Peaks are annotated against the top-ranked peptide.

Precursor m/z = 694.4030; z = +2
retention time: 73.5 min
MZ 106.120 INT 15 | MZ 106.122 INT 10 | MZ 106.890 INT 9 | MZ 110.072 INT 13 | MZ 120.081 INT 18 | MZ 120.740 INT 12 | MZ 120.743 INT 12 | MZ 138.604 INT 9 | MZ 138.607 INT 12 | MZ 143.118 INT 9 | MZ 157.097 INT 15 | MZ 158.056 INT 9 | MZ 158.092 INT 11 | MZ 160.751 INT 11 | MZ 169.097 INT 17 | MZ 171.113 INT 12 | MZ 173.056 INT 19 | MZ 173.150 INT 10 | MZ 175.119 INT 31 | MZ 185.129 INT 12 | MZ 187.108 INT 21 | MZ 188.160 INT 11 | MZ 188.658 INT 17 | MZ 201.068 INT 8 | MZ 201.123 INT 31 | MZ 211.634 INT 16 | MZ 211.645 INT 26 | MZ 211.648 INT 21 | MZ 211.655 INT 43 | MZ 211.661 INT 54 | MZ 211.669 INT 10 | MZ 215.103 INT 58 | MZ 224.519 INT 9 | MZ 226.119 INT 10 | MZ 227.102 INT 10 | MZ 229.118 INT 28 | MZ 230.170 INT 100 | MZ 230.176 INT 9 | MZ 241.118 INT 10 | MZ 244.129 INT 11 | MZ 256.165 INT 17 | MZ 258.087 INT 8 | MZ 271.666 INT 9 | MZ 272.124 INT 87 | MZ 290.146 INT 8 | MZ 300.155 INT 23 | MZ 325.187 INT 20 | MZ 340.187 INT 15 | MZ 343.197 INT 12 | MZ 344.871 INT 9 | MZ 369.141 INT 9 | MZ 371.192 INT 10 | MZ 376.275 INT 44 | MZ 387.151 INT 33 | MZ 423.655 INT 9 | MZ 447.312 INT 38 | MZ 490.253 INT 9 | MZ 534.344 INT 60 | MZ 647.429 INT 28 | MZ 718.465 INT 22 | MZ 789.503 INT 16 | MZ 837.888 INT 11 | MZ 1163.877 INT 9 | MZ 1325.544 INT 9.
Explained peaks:
- 376.275: y1
- 447.312: y2
- 534.344: y3
- 647.429: y4
- 718.465: y5
- 789.503: y6
- 215.103: b2
- 272.124: b3
- 371.192: b4
- 187.108: a2
- 244.129: a3
- 343.197: a4
- 256.165: int(IAA)
- 300.155: int(DIA)
- 387.151: int(DGVD)
- 230.170: intact tag
First choice: VDGVDIAAISAK(+229.16) (99%)
Modified residues: a TMT 6/10/11-plex tag on K12
Chemical formula: C58[13C]4H107N14[15N]O20
Mass error: -0.5 ppm
Explained intensity: 45%
Backbone bonds with an ion: 9 of 11
Protein match: LD40224p (Grx3, Q9VJZ6)
Order not fixed by the main ion series: V1-D2, D5-I6

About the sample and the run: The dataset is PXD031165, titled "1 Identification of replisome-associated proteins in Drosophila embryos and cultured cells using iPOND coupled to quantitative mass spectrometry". The sample was taken from Drosophila melanogaster. Conditions of this sample: material: whole embryos; time: 3-5 h after egg laying (post-MZT); extract: iPOND streptavidin pull-down of EdU-labelled nascent chromatin; multiplexed conditions: EdU pulse and thymidine chase replicates. Protein cleavage by trypsin. Fragmentation technique: HCD.